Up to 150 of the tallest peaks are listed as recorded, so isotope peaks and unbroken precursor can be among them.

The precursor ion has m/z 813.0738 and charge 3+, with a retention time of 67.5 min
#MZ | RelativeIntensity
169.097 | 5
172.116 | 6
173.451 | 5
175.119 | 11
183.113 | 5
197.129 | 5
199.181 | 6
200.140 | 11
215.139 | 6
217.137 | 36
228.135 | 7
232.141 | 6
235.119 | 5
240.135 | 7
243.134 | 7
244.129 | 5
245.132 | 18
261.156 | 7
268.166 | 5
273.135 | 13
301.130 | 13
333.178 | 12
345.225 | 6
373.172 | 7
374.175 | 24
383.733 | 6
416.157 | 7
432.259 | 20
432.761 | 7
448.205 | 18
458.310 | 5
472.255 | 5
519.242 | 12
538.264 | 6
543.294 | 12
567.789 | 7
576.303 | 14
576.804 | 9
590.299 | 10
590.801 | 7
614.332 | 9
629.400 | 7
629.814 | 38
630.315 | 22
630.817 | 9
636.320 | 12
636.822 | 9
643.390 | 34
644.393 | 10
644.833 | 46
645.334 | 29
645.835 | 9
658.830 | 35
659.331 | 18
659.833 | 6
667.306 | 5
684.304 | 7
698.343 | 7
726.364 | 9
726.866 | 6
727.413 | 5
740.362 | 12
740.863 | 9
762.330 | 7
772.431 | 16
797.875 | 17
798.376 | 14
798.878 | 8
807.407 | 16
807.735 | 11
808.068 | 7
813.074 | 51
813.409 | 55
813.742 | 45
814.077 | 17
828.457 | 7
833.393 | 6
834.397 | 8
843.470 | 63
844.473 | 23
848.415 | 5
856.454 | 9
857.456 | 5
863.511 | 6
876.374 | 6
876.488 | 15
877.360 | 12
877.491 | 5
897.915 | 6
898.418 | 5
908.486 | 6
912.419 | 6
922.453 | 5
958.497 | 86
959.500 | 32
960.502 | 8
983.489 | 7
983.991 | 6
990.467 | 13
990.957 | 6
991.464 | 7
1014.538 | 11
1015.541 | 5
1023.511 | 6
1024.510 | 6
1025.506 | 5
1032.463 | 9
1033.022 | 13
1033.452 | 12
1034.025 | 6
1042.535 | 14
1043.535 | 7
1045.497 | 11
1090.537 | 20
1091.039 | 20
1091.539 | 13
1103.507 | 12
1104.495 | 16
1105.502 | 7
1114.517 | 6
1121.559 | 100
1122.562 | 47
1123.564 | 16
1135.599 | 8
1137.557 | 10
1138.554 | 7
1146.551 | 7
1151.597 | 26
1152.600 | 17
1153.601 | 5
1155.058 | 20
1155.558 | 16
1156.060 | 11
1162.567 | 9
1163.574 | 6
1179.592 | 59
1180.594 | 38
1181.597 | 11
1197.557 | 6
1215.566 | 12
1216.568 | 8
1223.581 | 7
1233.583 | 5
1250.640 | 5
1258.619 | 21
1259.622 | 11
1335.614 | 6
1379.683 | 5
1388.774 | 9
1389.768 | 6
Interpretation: KEDVVREWHHYDAEGQILGR (99%)
Chemical formula: C107H161N33O33; Theoretical neutral mass: 2436.1935 Da; Precursor mass error: +2.5 ppm; Explained intensity: 63%; Backbone bonds with an ion: 17 of 19; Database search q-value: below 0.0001; Protein's organism: Fusobacterium nucleatum; Neutral mass: 2436.200 Da; Residues the ladder does not order: V5-R6, G15-Q16
Annotation:
| m/z | ion |
|---|---|
| 175.119 | y1 |
| 232.141 | y2 |
| 345.225 | y3 |
| 458.310 | y4 |
| 643.390 | y6 |
| 772.431 | y7 |
| 843.470 | y8 |
| 958.497 | y9 |
| 1121.559 | y10 |
| 1258.619 | y11 |
| 629.814 | y11²⁺ |
| 698.343 | y12²⁺ |
| 983.489 | y16²⁺ |
| 1033.022 | y17²⁺ |
| 1090.537 | y18²⁺ |
| 1155.058 | y19²⁺ |
| 373.172 | b3 |
| 727.413 | b6 |
| 856.454 | b7 |
| 1042.535 | b8 |
| 1179.592 | b9 |
| 590.299 | b9²⁺ |
| 658.830 | b10²⁺ |
| 740.362 | b11²⁺ |
| 797.875 | b12²⁺ |
| 833.393 | b13²⁺ |
| 897.915 | b14²⁺ |
| 1146.551 | y19-NH3²⁺ |
| 240.135 | b2-H2O |
| 1162.567 | b9-NH3 |
| 828.457 | a7 |
| 1014.538 | a8 |
| 1151.597 | a9 |
| 813.074 | p³⁺ |
| 273.135 | HY-CO internal |
| 301.130 | HY internal |
| 416.157 | HYD internal |
| 590.801 | b9²⁺ M+1 |
| 630.315 | y11²⁺ M+1 |
| 630.817 | y11²⁺ M+2 |
| 644.393 | y6 M+1 |
| 659.331 | b10²⁺ M+1 |
| 659.833 | b10²⁺ M+2 |
| 740.863 | b11²⁺ M+1 |
| 798.376 | b12²⁺ M+1 |
| 798.878 | b12²⁺ M+2 |
| 813.409 | p³⁺ M+1 |
| 813.742 | p³⁺ M+2 |
| 814.077 | p³⁺ M+3 |
| 844.473 | y8 M+1 |
| 857.456 | b7 M+1 |
| 898.418 | b14²⁺ M+1 |
| 959.500 | y9 M+1 |
| 960.502 | y9 M+2 |
| 983.991 | y16²⁺ M+1 |
| 1015.541 | a8 M+1 |
| 1043.535 | b8 M+1 |
| 1091.039 | y18²⁺ M+1 |
| 1091.539 | y18²⁺ M+2 |
| 1122.562 | y10 M+1 |
| 1123.564 | y10 M+2 |
| 1152.600 | a9 M+1 |
| 1153.601 | a9 M+2 |
| 1155.558 | y19²⁺ M+1 |
| 1156.060 | y19²⁺ M+2 |
| 1163.574 | b9-NH3 M+1 |
| 1180.594 | b9 M+1 |
| 1181.597 | b9 M+2 |
| 1259.622 | y11 M+1 |

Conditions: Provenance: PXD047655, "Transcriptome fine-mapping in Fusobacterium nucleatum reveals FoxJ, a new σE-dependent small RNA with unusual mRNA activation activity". The sample derives from Fusobacterium nucleatum subsp. nucleatum ATCC 23726. Sample details: strain: ATCC 23726; material: cells; genome: NZ_CP028109.1. Proteolysis was carried out with trypsin. How were the spectra acquired? On Orbitrap Fusion, using HCD.